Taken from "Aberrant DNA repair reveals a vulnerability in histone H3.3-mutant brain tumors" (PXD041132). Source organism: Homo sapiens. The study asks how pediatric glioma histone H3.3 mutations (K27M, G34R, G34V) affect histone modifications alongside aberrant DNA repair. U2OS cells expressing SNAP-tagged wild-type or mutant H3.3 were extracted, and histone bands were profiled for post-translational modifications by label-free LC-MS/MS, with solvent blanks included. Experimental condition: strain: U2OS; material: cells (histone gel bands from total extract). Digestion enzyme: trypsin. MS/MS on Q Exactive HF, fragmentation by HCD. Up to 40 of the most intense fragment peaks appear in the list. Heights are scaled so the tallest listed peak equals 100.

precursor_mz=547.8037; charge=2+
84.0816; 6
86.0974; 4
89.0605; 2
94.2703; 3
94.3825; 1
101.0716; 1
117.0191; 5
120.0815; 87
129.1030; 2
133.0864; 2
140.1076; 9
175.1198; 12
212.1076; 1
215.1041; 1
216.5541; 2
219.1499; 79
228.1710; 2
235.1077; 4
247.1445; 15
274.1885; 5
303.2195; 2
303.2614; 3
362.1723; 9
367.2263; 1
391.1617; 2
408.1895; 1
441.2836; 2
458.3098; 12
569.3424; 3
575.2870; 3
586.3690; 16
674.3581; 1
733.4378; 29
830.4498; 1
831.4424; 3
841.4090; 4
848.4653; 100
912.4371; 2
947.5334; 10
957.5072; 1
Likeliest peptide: FVDFQK(+56.03)VR
Reliability: strong
Other possibilities: none
Elemental formula: C52H79N13O13
Share of listed intensity explained: 87%
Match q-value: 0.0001
Protein's organism: Homo sapiens
Residues whose order the peaks leave open: none
What each peak is: imm Q at 101.0716, imm F at 120.0815, y1 at 175.1198, int(VD) at 215.1041, a2 at 219.1499, b2 at 247.1445, y2 at 274.1885, b3 at 362.1723, y5^2 at 367.2263, int(DFQ) at 391.1617, y3-17 at 441.2836, y3 at 458.3098, y4-17 at 569.3424, int(DFQK(+56.03)) at 575.2870, y4 at 586.3690, y5 at 733.4378, y6-18 at 830.4498, y6-17 at 831.4424, y6 at 848.4653, y7 at 947.5334